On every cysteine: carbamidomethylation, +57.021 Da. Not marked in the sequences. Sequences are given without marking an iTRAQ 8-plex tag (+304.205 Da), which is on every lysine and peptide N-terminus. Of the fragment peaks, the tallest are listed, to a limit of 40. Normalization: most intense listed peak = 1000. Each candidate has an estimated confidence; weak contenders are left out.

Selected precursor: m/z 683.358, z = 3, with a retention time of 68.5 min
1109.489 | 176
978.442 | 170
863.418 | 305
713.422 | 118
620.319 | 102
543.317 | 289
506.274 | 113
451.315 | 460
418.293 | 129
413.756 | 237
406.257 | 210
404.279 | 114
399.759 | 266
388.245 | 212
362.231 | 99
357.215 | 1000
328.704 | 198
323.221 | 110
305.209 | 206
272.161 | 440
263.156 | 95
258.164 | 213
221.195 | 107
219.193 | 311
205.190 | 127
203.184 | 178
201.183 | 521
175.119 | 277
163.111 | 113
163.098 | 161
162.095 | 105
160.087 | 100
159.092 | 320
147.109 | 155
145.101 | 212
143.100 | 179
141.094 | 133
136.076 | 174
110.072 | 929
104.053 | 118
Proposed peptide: THLGLIMDGWNSMIR (0.99)
Elemental formula: C83[13C]7H146N25[15N]O24S2
Matched intensity: 56%
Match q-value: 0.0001
Taxon: Homo sapiens
Neutral mass: 2047.052 Da
Order not shown by the fragments: G9-W10, S12-I14
Fragment assignments: 357.22 b4^2+, 110.07 Imm-H, 272.16 b2^2+, 159.09 Imm-W, 863.42 y7, 543.32 b2, 175.12 y1, 413.76 b5^2+, 406.26 b1, 305.21 intact tag, 328.70 b3^2+, 1109.49 y9, 978.44 y8, 713.42 b4, 104.05 Imm-M, 506.27 y4, 620.32 y5, 263.16 b2-H2O^2+

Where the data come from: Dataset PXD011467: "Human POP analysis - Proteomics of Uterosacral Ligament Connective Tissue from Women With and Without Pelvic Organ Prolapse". This one is from Homo sapiens. Tissue ground in liquid nitrogen, extracted in SDS/DTT/Tris buffer at 95 °C with sonication, tryptic digestion, iTRAQ labelling, LC-MS/MS on a Q Exactive. Recorded for this sample: material: uterosacral ligament connective tissue. The proteins underwent trypsin digestion. Mass spectrometer used: Q Exactive.